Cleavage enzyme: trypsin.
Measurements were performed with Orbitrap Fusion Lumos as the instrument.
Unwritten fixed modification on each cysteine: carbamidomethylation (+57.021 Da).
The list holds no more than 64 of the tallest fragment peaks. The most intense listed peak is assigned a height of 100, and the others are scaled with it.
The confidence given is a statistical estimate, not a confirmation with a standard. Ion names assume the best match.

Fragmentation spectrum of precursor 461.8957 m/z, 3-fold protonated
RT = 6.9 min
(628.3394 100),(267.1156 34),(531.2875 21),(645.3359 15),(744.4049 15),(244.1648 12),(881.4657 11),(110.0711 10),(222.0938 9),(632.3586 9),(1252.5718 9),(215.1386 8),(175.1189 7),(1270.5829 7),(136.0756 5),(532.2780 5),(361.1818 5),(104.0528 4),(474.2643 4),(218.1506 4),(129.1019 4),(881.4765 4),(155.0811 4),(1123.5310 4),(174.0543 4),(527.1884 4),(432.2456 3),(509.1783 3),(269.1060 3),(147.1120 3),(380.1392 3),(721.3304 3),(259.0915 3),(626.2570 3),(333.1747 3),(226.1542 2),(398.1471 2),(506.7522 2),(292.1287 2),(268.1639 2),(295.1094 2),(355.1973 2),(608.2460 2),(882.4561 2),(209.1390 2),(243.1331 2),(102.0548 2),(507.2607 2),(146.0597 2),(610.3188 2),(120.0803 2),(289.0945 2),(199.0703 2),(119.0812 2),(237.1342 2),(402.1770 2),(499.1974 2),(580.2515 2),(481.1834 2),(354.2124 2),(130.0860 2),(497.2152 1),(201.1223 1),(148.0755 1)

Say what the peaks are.
147.1120	y1 +K
244.1648	y2 +P
645.3359	y5 +LCQ
744.4049	y6 +V
881.4657	y7 +H
506.7522	y8²⁺ +M
1270.5829	y10 +EE
243.1331	b2 +LE
129.1019	y1-H2O
130.0860	y1-NH3
226.1542	y2-H2O
354.2124	y3-H2O
355.1973	y3-NH3
1123.5310	y9-H2O
1252.5718	y10-H2O
721.3304	b6-H2O
215.1386	a2
380.1392	EMH-H2O internal
398.1471	EMH internal
402.1770	LCQ internal
497.2152	EMHV internal
527.1884	EEMH internal
102.0548	Imm-E
104.0528	Imm-M
110.0711	Imm-H

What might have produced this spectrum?
#1 LEEMHVLCQPK	very strong

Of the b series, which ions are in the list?
b2.

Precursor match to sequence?
Against the calculated m/z of 461.8968, the error is -2.4 ppm.

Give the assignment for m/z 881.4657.
At m/z 881.4657 the ion is y7, which denotes the last 7 residues (HVLCQPK), charge 1+.

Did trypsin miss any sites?
It has none.